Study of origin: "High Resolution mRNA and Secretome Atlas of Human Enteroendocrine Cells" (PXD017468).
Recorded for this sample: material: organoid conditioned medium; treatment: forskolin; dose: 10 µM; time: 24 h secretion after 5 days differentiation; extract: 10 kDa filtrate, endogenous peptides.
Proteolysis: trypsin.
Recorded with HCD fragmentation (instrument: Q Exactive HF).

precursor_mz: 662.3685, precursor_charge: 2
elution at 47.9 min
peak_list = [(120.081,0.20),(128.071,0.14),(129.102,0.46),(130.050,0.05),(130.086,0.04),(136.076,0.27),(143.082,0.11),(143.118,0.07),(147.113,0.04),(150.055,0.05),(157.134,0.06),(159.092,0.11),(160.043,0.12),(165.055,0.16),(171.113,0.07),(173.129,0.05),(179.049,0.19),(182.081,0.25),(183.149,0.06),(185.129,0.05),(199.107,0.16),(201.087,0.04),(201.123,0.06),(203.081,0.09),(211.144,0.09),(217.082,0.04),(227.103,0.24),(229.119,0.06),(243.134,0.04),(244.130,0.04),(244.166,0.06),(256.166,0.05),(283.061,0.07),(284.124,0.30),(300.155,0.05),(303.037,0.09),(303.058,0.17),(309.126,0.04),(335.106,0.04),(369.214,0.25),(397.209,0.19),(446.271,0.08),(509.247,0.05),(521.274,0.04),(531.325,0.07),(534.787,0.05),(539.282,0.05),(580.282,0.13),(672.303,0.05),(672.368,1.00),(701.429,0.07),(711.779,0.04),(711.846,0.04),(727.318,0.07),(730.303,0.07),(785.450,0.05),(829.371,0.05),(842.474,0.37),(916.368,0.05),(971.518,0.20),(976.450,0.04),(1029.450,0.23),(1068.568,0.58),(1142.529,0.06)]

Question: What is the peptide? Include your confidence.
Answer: {"AALPEGLPEASRL": "near certain"}

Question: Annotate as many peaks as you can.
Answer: b2 (143.08); b3 (256.17); internal PEG (284.12); internal EGL (300.16); internal LPEG (397.21); y4 (446.27); b6-H2O (521.27); y10^2 (534.79); b6 (539.28); y6 (672.37); y7 (785.45); y8 (842.47); y9 (971.52); y10 (1068.57)